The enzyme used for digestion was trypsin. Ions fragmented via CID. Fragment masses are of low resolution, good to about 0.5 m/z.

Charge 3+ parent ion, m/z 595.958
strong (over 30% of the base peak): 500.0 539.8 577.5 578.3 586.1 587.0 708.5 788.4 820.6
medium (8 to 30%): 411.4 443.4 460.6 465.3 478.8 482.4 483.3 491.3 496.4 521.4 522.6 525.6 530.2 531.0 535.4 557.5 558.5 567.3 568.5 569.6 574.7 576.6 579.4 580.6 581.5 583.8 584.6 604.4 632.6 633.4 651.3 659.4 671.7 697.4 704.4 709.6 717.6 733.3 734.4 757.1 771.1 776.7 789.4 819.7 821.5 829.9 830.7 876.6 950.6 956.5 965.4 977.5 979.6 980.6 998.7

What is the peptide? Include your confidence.
AYKDDDGEALGEYLVK
Confidence: almost certain

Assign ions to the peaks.
b9^2	483.3
y4	522.6
b10^2 or y10^2	539.8
b11^2	568.5
y5	651.3
y6	708.5
y6+i	709.6
b14^2	771.1
y14^2	776.7
b15^2	820.6
b9	965.4